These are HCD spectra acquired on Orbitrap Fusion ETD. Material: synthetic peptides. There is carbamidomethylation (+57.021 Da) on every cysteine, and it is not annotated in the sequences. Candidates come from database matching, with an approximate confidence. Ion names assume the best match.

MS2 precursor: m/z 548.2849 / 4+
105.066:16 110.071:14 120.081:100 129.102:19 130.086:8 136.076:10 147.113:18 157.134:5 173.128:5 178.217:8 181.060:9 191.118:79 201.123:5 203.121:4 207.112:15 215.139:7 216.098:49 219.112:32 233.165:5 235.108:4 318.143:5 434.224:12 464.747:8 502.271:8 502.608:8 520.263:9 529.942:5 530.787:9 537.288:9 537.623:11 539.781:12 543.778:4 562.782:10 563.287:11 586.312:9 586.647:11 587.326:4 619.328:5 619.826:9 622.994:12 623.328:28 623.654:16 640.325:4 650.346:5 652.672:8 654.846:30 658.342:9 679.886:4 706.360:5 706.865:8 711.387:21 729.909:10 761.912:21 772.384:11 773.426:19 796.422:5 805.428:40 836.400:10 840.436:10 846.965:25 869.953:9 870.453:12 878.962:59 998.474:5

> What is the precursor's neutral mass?
2189.110 Da, the result of (m/z minus 1.00728) times 4.

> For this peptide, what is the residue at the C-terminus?
Lysine, symbol K.

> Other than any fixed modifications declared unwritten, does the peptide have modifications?
Yes, the peptide bears oxidation on M12.

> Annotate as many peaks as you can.
147.113 = y1 +K; 434.224 = y4 +TGE; 562.782 = y9^2; 619.328 = y10^2 +L; 654.846 = y11^2 +A; 711.387 = y12^2 +L; 761.912 = y13^2 +T; 805.428 = y14^2 +S; 537.288 = y14^3; 219.112 = b2 +AF; 878.962 = b15^2; 129.102 = y1-H2O; 130.086 = y1-NH3; 530.787 = y9-CH4SO^2; 587.326 = y10-CH4SO^2; 729.909 = y13-CH4SO^2; 773.426 = y14-CH4SO^2; 796.422 = y14-H2O^2; 869.953 = b15-H2O^2; 191.118 = a2; 543.778 = precursor-H2O^4; 207.112 = int(FS-CO); 215.139 = int(TL); 216.098 = int(SQ); 235.108 = int(FS); 110.071 = H immonium; 120.081 = F immonium; 537.623 = y14^3 iso1; 563.287 = y9^2 iso1; 870.453 = b15-H2O^2 iso1

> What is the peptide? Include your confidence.
AFSQFSTLALHM[Oxidation]RIHTGEK
Probability correct: 0.99

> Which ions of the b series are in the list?
b2 and b15.

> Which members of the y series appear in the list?
y1, y4, y9, y10, y11, y12, y13 and y14.